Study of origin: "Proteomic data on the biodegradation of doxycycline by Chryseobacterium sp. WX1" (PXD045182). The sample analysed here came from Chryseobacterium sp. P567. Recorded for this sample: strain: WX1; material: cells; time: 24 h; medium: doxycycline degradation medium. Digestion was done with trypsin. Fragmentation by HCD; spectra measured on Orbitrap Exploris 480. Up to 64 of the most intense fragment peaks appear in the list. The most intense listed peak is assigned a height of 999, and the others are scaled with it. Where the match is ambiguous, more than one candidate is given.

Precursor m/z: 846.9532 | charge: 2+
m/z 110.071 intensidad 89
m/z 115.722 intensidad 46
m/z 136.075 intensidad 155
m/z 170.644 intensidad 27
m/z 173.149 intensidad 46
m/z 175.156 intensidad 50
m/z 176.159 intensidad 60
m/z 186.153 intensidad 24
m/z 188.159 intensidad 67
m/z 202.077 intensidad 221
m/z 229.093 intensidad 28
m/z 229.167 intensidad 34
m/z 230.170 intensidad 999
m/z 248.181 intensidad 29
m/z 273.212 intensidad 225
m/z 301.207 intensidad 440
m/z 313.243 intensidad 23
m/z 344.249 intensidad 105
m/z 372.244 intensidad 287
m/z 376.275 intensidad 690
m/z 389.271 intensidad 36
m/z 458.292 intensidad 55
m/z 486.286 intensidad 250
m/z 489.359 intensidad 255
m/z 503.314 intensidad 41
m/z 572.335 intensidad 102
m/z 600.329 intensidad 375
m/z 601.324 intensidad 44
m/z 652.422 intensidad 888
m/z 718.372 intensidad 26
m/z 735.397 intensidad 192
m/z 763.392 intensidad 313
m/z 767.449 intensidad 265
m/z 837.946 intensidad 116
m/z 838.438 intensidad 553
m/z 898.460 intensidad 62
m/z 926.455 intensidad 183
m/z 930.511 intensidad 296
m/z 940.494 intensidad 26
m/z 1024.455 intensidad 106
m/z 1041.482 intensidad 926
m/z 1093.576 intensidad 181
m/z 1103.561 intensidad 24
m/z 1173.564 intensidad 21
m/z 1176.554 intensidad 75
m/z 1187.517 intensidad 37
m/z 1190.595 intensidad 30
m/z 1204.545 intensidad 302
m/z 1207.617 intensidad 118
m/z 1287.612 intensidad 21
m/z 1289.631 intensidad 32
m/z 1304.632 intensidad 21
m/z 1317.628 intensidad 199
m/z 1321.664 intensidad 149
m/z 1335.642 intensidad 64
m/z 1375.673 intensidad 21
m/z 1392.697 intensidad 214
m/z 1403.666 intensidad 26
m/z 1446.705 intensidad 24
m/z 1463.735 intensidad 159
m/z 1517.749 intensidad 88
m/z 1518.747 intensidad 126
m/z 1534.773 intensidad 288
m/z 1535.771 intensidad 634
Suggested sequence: (+229.16)-AANNYYDYLK(+229.16)
Conf.: 99%
Modifications: a TMT 6/10/11-plex tag on the N-terminus and a TMT 6/10/11-plex tag on K10
Chemical formula: C73[13C]8H119N15[15N]2O22
Intensity explained: 80%
Bond coverage: 9 of 9
Peptide ends: one end was not made by the enzyme
Explained peaks: {"136.075": "imm Y", "229.093": "int(NN)", "230.170": "whole tag", "273.212": "a1", "301.207": "b1", "344.249": "a2", "372.244": "b2", "376.275": "y1", "458.292": "a3", "486.286": "b3", "489.359": "y2", "572.335": "a4", "600.329": "b4", "652.422": "y3", "735.397": "a5", "763.392": "b5", "767.449": "y4", "837.946": "parent-H2O²⁺", "838.438": "parent-NH3²⁺", "898.460": "a6", "926.455": "b6", "930.511": "y5", "1024.455": "b7-NH3", "1041.482": "b7", "1093.576": "y6", "1176.554": "a8", "1187.517": "b8-NH3", "1190.595": "y7-NH3", "1204.545": "b8", "1207.617": "y7", "1289.631": "a9", "1304.632": "y8-NH3", "1317.628": "b9", "1321.664": "y8", "1375.673": "y9-NH3", "1392.697": "y9"}